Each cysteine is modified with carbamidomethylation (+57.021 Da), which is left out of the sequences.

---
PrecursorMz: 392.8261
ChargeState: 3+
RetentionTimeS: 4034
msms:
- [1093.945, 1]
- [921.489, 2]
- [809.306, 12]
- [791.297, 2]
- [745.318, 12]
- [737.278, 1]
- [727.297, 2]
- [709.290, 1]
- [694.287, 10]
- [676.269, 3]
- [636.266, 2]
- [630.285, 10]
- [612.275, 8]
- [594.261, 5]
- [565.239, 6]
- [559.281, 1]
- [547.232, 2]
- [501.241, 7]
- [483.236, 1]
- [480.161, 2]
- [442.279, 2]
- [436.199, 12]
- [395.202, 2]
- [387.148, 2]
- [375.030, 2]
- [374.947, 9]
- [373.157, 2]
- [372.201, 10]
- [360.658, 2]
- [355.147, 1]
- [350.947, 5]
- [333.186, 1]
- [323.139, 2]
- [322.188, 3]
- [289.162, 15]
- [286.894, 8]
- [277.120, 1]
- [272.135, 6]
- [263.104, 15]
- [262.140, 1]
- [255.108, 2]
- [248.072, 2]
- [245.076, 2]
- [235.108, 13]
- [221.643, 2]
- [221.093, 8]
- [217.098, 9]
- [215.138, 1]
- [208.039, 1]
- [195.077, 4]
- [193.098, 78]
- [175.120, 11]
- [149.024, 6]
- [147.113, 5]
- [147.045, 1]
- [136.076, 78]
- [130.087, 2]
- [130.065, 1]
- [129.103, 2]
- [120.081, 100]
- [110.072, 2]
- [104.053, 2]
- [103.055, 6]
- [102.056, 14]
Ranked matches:
* GYFDEEM[+15.9949]NR | confident, 99%
Formula: C49H69N13O19S
Precursor error: +1.0 ppm
Explained intensity: 79%
Bonds covered: 7 of 8
Residues whose order the peaks leave open: G1-Y2
Identified fragments:
  102.056 imm(E)
  104.053 imm(M)
  120.081 imm(F)
  136.076 imm(Y)
  175.120 y1+
  193.098 a2+
  221.093 b2+
  235.108 int(FD-CO)
  245.076 int(DE)
  263.104 int(FD)
  272.135 y2-NH3+
  289.162 y2+
  372.201 y3-CH4SO+
  387.148 prec-NH3+++
  436.199 y3+
  501.241 y4-CH4SO+
  547.232 y4-H2O+
  565.239 y4+
  630.285 y5-CH4SO+
  676.269 y5-H2O+
  694.287 y5+
  745.318 y6-CH4SO+
  791.297 y6-H2O+
  809.306 y6+

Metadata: Taxon: Homo sapiens. Sample conditions: material: colorectal tissue, microdissected cells (FFPE); clinical group: adenoma. Protein digestion was performed with trypsin. Precursors were fragmented using HCD.